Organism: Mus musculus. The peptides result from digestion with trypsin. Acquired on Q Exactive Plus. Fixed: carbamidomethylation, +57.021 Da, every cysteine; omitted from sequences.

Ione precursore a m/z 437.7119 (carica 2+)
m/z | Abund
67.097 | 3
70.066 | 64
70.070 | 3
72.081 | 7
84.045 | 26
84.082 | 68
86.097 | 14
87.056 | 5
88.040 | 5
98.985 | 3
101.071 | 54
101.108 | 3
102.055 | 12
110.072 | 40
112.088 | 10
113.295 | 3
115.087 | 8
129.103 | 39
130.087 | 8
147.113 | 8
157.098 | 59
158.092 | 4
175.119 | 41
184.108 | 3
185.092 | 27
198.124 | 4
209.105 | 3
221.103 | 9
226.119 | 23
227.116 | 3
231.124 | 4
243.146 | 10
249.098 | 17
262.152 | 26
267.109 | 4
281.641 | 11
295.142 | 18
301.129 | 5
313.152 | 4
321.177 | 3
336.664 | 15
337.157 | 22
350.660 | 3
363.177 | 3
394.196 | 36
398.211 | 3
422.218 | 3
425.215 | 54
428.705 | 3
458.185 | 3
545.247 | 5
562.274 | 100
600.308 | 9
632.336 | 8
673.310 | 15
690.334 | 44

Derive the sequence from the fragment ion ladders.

The precursor appears at m/z 437.7119 with charge 2+; its neutral mass is 873.409 Da.

The y ions, taken from the C-terminus, build up from water plus a proton (19.018):
y1 175.119: +156.101 = R
y2 262.152: +87.033 = S
y3 425.215: +163.063 = Y
y4 562.274: +137.059 = H
y5 690.334: +128.060 = Q
Last y ion to MH+: 184.08 = a gap that fits P + S (order open)

b series, N-terminal residue first, counted from a proton (1.007):
b2 185.092: +184.085 = a gap that fits P + S (order open)
b3 313.152: +128.060 = Q

So far the sequence reads <184.085>QHYSR, with masses in place of the unread parts.

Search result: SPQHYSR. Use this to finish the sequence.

184.085 Da is SP, whose residues add up to 184.085.
Total: 873.409 Da calculated, 873.409 Da from the precursor.

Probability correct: 99%
Fragment matches:
70.066,P immonium
84.045,Q-NH3 immonium
101.071,Q immonium
110.072,H immonium
112.088,R-NH3 immonium
157.098,a2
158.092,y1-NH3
175.119,y1
185.092,b2
198.124,internal-PQ-CO
226.119,internal-PQ
262.152,y2
281.641,y4^2
295.142,b3-H2O
301.129,internal-HY
313.152,b3
336.664,y5-H2O^2
337.157,y5-NH3^2
350.660,b6^2
363.177,internal-PQH
394.196,y6^2
425.215,y3
428.705,prec-H2O^2
545.247,y4-NH3
562.274,y4
673.310,y5-NH3
690.334,y5